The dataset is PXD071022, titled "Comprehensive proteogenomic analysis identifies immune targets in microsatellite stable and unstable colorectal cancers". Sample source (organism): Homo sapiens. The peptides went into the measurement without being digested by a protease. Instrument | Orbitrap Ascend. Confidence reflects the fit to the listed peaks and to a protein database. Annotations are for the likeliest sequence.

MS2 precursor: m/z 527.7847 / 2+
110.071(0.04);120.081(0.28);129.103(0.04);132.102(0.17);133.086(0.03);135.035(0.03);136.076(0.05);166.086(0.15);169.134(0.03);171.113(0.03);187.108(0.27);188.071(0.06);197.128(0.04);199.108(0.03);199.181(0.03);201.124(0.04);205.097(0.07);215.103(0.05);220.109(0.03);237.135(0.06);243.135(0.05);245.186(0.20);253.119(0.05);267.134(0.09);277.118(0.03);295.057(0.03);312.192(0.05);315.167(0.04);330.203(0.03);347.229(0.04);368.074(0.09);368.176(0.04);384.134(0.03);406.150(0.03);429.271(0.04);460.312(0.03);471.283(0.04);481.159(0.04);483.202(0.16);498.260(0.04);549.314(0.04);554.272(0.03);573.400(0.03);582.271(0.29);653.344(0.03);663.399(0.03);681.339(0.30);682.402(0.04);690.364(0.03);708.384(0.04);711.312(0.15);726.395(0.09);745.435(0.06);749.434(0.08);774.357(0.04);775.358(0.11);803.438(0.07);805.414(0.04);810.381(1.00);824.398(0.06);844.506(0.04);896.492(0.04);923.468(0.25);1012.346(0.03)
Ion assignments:
- 132.10: y1 +L
- 245.19: y2 +L
- 237.14: b2 +VH
- 368.18: b3 +M
- 483.20: b4 +D
- 582.27: b5 +V
- 681.34: b6 +V
- 810.38: b7 +E
- 923.47: b8 +L
- 554.27: a5
- 653.34: a6
- 187.11: internal DV-CO
- 215.10: internal DV
- 243.14: internal EL
- 384.13: internal HMD
- 110.07: Imm-H
Sequences that fit:
1. VHMDVVELL, probability 0.99
Elemental formula: C47H79N11O14S
Calculated mass: 1053.5529 Da
Precursor mass error: +1.9 ppm
Share of listed intensity explained: 53%
Protein's organism: Homo sapiens
Measured neutral mass: 1053.555 Da